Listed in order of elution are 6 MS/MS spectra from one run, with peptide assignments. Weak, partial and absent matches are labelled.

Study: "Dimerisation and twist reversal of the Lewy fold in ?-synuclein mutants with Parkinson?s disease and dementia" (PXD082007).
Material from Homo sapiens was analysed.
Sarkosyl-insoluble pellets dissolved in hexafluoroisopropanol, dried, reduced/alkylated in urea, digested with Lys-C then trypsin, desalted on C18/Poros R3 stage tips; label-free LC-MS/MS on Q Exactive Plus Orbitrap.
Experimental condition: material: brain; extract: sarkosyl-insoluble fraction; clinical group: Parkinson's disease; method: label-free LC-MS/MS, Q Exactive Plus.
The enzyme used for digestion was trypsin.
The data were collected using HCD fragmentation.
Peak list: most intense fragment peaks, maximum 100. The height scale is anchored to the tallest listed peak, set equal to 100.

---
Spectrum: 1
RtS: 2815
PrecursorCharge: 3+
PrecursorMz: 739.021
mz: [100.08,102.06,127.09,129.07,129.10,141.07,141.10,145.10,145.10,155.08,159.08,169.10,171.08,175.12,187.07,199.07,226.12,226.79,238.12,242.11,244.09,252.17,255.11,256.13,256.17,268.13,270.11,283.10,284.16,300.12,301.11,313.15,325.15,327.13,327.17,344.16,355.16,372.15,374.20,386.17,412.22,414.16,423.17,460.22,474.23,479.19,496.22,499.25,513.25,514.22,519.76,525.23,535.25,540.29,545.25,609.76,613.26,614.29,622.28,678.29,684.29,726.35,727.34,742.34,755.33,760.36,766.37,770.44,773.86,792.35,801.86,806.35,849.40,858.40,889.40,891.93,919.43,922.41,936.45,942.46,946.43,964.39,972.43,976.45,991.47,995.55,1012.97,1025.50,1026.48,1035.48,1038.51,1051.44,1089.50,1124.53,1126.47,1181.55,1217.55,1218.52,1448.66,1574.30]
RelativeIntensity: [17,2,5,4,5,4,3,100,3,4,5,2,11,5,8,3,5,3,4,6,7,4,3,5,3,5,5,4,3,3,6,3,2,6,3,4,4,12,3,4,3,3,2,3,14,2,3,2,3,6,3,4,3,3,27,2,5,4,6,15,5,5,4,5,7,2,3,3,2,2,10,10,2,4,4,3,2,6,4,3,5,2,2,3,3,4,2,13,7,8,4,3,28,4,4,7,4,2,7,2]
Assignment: no reliable match
Neutral mass: 2214.041 Da

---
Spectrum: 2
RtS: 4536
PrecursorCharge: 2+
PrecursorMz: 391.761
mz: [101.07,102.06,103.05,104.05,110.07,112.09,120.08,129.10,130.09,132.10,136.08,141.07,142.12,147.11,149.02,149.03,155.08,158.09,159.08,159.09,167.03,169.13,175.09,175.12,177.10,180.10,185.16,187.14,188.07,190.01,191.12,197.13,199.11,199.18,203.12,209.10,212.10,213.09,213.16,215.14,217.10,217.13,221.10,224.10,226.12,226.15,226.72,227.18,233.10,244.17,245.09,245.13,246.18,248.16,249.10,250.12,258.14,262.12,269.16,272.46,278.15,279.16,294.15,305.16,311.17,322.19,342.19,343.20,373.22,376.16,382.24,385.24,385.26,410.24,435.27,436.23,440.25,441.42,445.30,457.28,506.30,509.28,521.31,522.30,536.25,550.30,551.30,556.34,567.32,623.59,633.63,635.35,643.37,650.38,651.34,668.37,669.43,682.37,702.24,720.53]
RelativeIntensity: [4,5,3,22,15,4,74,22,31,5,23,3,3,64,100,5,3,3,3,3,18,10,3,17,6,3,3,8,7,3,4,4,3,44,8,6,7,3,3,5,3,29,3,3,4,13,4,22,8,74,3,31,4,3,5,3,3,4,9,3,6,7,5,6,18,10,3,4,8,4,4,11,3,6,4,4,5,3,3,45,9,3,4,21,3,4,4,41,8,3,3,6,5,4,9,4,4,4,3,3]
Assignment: none found
Neutral mass: 781.507 Da

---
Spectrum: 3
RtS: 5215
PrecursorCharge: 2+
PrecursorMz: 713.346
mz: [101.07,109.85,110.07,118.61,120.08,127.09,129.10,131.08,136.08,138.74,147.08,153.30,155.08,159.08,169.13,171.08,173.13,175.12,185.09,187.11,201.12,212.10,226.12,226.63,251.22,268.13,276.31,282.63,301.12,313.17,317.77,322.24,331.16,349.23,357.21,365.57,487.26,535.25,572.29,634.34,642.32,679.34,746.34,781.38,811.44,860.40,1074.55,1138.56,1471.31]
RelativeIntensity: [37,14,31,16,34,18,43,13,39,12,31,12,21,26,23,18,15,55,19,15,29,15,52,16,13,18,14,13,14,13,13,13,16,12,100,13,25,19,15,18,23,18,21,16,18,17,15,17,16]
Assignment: none found
Neutral mass: 1424.677 Da

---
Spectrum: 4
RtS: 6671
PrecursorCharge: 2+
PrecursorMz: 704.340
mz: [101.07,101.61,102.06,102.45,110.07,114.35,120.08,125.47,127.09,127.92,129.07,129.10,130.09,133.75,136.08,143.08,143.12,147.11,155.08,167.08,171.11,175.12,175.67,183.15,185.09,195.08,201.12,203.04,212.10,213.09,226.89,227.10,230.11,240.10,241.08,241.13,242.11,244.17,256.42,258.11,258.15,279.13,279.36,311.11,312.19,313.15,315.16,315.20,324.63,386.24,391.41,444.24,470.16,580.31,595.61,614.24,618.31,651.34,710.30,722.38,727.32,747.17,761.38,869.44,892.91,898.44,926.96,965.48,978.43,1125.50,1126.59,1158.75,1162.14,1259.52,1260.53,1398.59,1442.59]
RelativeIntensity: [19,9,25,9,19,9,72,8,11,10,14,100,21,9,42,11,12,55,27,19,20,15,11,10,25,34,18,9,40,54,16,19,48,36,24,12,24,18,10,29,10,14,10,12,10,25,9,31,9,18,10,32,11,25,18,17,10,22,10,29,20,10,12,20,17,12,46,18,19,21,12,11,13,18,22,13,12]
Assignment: no reliable match
Neutral mass: 1406.665 Da

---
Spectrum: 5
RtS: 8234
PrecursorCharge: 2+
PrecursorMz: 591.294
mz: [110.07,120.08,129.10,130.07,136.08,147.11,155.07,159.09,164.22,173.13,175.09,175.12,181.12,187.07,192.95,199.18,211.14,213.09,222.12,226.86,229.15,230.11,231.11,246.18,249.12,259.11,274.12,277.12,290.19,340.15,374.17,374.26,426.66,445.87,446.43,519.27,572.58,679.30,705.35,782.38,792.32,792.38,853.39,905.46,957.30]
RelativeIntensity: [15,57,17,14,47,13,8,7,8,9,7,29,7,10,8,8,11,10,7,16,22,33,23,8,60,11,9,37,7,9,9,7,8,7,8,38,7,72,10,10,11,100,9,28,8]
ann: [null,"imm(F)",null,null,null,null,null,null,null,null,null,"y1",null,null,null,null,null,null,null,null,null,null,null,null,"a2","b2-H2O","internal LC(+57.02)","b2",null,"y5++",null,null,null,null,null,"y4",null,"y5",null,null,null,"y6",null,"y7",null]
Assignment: EFILC(+57.02)C(+57.02)LAR
Assignment confidence: 0.90
From protein: Nuclear receptor-binding protein 2 (NRBP2, Q9NSY0); Protein positions: 281-289; Neutral mass: 1180.573 Da

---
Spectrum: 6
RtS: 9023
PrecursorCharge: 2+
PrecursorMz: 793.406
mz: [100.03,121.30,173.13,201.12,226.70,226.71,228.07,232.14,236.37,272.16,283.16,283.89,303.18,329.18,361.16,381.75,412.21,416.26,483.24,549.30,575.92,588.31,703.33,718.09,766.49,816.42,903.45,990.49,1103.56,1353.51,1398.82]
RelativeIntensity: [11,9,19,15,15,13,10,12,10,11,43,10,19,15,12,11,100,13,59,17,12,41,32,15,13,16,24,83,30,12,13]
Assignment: unknown
Neutral mass: 1584.797 Da